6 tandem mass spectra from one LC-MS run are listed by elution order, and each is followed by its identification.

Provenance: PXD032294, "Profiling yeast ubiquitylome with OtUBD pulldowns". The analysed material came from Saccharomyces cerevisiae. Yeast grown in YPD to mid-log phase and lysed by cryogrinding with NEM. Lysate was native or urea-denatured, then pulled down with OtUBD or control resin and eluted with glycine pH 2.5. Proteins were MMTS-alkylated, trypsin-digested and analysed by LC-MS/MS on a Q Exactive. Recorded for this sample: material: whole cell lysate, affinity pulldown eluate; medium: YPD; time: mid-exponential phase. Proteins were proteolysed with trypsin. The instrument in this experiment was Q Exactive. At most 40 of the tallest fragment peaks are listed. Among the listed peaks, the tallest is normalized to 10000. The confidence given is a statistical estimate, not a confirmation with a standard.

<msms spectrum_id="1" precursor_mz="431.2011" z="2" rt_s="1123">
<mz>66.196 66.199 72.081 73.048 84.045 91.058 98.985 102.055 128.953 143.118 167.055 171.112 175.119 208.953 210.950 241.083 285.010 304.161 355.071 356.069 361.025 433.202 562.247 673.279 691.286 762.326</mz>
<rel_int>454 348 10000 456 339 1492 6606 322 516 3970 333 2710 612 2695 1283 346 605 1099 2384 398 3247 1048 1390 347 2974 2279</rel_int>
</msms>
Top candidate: VAEEEER
Match confidence: confident, 99%
Fragment ions: immonium V at 72.081 | immonium E-H2O at 84.045 | immonium E at 102.055 | a(2) at 143.118 | b(2) at 171.112 | y(1) at 175.119 | y(2) at 304.161 | y(3) at 433.202 | y(4) at 562.247 | y(5)-H2O at 673.279 | y(5) at 691.286 | y(6) at 762.326

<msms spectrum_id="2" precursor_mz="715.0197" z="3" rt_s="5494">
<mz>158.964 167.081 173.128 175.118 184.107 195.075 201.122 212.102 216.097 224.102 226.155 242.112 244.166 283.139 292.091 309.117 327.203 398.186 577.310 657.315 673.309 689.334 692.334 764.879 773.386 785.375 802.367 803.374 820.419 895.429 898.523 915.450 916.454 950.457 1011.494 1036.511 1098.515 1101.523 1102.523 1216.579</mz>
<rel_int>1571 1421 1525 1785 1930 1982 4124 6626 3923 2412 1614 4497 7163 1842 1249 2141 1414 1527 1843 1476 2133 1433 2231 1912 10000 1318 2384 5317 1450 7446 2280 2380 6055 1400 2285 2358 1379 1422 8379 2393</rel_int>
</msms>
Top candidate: GPSINEPANLNSEKDMASLR
Match confidence: fairly confident, 90%
Fragment ions: y(1) at 175.118 | b(3)-H2O at 224.102 | b(3) at 242.112 | internal PAN at 283.139 | y(5) at 577.310 | y(12)++ at 689.334 | y(6) at 692.334 | y(14)-NH3++ at 764.879 | y(14)++ at 773.386 | y(7) at 820.419 | y(9) at 1036.511

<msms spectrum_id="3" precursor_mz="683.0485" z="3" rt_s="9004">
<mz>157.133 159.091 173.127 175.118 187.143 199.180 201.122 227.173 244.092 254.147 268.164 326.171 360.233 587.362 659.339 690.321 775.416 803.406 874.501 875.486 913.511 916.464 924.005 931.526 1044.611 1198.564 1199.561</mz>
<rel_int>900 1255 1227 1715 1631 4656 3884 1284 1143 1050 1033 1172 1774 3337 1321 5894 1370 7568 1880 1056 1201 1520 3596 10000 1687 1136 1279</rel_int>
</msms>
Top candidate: VTPPAFYNIIGSSINIGKR
Match confidence: fairly confident, 90%
Fragment ions: a(2) at 173.127 | y(1) at 175.118 | internal II-CO at 199.180 | b(2) at 201.122 | internal II at 227.173 | y(3) at 360.233 | y(5) at 587.362 | internal PPAFYN at 690.321 | y(8) at 874.501 | y(16)++ at 875.486 | y(9)-H2O at 913.511 | y(17)++ at 924.005 | y(9) at 931.526 | y(10) at 1044.611

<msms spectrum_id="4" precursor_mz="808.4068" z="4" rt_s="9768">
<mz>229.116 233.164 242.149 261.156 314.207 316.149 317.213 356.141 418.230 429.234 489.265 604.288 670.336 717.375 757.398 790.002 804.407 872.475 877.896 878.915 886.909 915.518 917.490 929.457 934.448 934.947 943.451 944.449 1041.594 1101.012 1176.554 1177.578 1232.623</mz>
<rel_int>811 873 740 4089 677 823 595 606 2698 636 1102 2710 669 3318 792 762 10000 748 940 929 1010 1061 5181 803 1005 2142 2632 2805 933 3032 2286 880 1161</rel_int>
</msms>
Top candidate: LFTEYKQEHPEEPGSLISDLLSLDLDNK
Match confidence: fairly confident, 90%
Fragment ions: internal DL at 229.116 | a(2) at 233.164 | b(2) at 261.156 | internal SLI at 314.207 | internal ISD at 316.149 | internal PEE at 356.141 | internal LISD at 429.234 | y(4) at 489.265 | y(5) at 604.288 | y(6) at 717.375 | y(7) at 804.407 | b(15)-H2O++ at 877.896 | b(15)++ at 886.909 | y(8) at 917.490 | b(16)-H2O++ at 934.448 | b(16)-NH3++ at 934.947 | b(16)++ at 943.451 | b(19)++ at 1101.012 | b(9) at 1176.554 | y(11) at 1232.623

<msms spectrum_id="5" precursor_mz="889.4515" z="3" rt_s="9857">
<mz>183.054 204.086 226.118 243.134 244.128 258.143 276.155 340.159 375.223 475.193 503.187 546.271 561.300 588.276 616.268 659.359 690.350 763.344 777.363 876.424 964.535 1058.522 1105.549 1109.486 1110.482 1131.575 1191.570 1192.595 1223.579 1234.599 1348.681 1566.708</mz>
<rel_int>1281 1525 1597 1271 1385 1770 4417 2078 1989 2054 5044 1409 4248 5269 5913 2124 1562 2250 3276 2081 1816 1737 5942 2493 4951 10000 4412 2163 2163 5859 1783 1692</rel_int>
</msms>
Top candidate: YSDHIFLSLDKLESQISEWVEK
Match confidence: confident, 99%
Fragment ions: internal LE at 243.134 | internal DK at 244.128 | y(2)-H2O at 258.143 | y(2) at 276.155 | y(3) at 375.223 | a(4) at 475.193 | b(4) at 503.187 | y(4) at 561.300 | a(5) at 588.276 | b(5) at 616.268 | y(5) at 690.350 | b(6) at 763.344 | y(6) at 777.363 | b(7) at 876.424 | b(9)-H2O at 1058.522 | y(9) at 1105.549 | b(10) at 1191.570 | y(10) at 1234.599

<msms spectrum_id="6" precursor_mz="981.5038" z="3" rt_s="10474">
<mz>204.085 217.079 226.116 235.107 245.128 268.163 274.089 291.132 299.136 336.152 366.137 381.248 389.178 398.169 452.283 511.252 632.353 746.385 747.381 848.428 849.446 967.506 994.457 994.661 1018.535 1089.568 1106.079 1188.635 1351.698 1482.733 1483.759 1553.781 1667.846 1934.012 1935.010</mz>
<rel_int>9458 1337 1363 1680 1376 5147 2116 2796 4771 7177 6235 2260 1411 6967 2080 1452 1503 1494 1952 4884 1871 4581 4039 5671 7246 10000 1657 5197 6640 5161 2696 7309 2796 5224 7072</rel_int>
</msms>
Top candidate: TAYYSFYLPVALAMYVAGITDEKDLK
Match confidence: fairly confident, 90%
Fragment ions: internal TD at 217.079 | internal AY at 235.107 | internal PVA at 268.163 | b(3) at 336.152 | internal LPVA at 381.248 | internal AYY at 398.169 | internal PVALA at 452.283 | internal SFYL at 511.252 | y(5) at 632.353 | y(6) at 747.381 | y(7) at 848.428 | y(18)++ at 967.506 | y(9) at 1018.535 | y(10) at 1089.568 | y(11) at 1188.635 | y(12) at 1351.698 | y(13) at 1482.733 | y(14) at 1553.781 | y(18) at 1934.012 | y(18) iso1 at 1935.010